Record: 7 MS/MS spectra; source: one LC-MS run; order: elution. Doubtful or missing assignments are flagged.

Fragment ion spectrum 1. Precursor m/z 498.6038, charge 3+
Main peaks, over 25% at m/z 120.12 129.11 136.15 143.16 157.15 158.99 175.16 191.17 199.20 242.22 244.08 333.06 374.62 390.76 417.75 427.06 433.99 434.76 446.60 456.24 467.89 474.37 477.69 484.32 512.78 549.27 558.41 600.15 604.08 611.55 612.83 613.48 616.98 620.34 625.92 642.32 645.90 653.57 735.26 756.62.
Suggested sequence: (carb)-LIKEVWAHQGNR
Posterior probability: 85%
Marked peaks: a1 129.11, b1 157.15, imm. W 158.99, y1 175.16, a2 242.22, y7 2+ 434.76, y4 474.37, y8 2+ 484.32, y9 2+ 549.27, y5 611.55, y10 2+ 612.83

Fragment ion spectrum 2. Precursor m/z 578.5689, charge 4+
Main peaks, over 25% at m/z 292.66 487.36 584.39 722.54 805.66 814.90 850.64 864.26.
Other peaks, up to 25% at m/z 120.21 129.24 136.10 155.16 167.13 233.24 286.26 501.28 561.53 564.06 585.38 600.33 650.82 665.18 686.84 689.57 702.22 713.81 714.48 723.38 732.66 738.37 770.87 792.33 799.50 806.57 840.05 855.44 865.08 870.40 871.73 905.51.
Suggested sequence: no peptide assigned

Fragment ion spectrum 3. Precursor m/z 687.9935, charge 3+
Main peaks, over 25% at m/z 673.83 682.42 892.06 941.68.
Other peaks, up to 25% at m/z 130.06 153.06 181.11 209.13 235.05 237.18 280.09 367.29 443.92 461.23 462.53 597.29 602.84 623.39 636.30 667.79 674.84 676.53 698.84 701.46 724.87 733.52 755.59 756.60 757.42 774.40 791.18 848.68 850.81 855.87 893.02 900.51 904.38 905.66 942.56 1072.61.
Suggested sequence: (carb)-HVSDDATRESFEAIWGAK
Posterior probability: 40%
Marked peaks: y1-NH3 130.06, a1 153.06, b1 181.11, b2 280.09, b3 367.29, y4 461.23, b5 597.29, y13-NH3 2+ or y13-H2O 2+ 724.87, y13 2+ 733.52, y7 774.40, y14 2+ 791.18, y15 2+ 848.68, y16 2+ 892.06, y8-NH3 904.38, y17 2+ 941.68

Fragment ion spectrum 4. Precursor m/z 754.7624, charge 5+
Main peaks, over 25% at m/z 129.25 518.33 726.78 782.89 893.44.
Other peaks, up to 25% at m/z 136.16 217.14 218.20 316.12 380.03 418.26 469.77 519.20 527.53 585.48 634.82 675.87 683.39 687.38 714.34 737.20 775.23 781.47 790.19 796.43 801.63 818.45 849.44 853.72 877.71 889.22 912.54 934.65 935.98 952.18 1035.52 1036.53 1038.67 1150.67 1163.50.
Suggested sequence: TDYVEKPEEAKLIESAVN(deam)GMLTSLDPHSSYMDAK
Posterior probability: 55%
Marked peaks: y1-H2O 129.25, imm. Y 136.16, b2 217.14, y2 218.20, y3-NH3 316.12, b3 380.03, y8 2+ 469.77, y9 2+ 518.33, y12 2+ 675.87, y6 714.34, y13 2+ 726.78, y14 2+ 782.89, y7 or b22-H2O 3+ 801.63, y17 2+ 934.65, b17 2+ 952.18, y9 1035.52, y9 isotope 1036.53, y10 1150.67

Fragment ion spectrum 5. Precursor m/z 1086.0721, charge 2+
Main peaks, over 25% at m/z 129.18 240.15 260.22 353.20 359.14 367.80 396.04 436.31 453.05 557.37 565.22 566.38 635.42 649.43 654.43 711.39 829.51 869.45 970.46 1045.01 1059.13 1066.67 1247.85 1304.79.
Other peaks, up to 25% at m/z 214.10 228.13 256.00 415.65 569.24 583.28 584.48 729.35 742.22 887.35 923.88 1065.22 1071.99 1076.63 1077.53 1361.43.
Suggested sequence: (carb)-AVPAALTEAGYPSASANPTVIK
Posterior probability: 35%
Marked peaks: y1-H2O 129.18, b2 214.10, y2 260.22, y3 359.14, b5 453.05, y5 557.37, b7-H2O 649.43, y6-NH3 654.43, y7 742.22, y8 829.51, y10-NH3 or y20-H2O 2+ 970.46, y11-H2O 1066.67, y12 1247.85, y13 1304.79

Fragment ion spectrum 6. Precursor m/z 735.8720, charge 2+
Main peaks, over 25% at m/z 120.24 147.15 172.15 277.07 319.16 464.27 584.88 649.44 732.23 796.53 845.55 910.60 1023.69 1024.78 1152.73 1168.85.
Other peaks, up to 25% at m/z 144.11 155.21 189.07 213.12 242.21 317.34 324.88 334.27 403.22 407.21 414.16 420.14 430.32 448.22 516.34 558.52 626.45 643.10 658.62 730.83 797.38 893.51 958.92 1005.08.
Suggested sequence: (cam)-GGFELNFGQFGLK
Posterior probability: 65%
Marked peaks: imm. F 120.24, a2 144.11, y1 147.15, b2 172.15, y2-H2O 242.21, y3 317.34, b3 319.16, b4-H2O 430.32, b4 448.22, y4 464.27, y6 649.44, y7 796.53, y7 isotope 797.38, y8-NH3 893.51, y8 910.60, y9 1023.69, y9 isotope 1024.78, y10 1152.73

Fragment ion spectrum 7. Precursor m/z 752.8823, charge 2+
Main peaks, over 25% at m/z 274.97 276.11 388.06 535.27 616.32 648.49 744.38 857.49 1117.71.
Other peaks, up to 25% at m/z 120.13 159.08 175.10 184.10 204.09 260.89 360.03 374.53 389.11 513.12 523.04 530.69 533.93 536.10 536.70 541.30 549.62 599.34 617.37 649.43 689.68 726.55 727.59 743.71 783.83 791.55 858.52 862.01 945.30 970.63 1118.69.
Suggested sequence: (carb)-C(cam)AIFLLQPGADTR
Posterior probability: 90%
Marked peaks: imm. F 120.13, y1 175.10, b1 204.09, b2 274.97, a3 360.03, b3 388.06, b3 isotope 389.11, b4 535.27, b4 isotope 536.10, y6-NH3 599.34, y6 616.32, y6 isotope 617.37, b5 648.49, b5 isotope 649.43, y7 744.38, y8 857.49, y8 isotope 858.52, y9 970.63, y10 1117.71, y10 isotope 1118.69

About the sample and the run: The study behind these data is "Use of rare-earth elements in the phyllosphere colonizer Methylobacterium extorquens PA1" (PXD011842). The sample under study is from Methylorubrum extorquens PA1. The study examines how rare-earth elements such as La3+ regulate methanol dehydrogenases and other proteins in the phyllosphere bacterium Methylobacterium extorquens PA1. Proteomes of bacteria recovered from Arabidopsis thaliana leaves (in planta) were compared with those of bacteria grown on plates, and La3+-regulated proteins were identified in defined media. Sample details: strain: PA1; material: bacterial cells. enzyme=trypsin. Recorded with HCD fragmentation (instrument: Orbitrap Fusion). Expect fragment mass errors of up to 0.5 m/z.